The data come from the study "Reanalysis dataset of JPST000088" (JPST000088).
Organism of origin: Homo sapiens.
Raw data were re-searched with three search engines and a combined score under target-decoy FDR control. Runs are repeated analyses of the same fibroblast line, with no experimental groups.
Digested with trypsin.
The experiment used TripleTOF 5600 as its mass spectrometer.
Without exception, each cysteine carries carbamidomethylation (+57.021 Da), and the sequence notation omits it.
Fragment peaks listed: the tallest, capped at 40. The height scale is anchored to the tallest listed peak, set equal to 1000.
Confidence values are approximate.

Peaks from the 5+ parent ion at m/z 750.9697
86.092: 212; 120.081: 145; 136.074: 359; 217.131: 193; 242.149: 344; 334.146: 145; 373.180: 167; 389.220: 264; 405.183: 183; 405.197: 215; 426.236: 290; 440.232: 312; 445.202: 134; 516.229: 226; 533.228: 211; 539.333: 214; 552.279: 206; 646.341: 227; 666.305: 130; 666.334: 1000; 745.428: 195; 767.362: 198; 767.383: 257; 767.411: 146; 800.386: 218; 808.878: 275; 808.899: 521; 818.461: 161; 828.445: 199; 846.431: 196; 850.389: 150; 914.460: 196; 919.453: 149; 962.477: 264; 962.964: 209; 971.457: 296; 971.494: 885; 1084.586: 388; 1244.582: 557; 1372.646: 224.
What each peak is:
- y3 +HQR, 440.232
- y5 +PE, 666.334
- y6 +T, 767.383
- y7 +F, 914.460
- y8 +G, 971.457
- y10 +CL, 1244.582
- y11 +Q, 1372.646
- y13++ +PF, 808.878
- b2 +LQ, 242.149
- b3 +F, 389.220
- b5 +WA, 646.341
- y13-NH3++, 800.386
- b7-H2O, 828.445
- int(PSAGL), 426.236
- Imm-F, 120.081
- Imm-Y, 136.074
Match: LQFWAVTAENEPSAGLLSGYPFQCLGFTPEHQR
ID confidence: 0.90
Modified residues: only the fixed ones
Formula: C171H248N44O50S
Theoretical neutral mass: 3749.7937 Da
Intensity explained: 48%
Bond coverage: 11 of 32
Protein: Lysosomal acid glucosylceramidase (GBA1, P04062)
Neutral mass: 3749.812 Da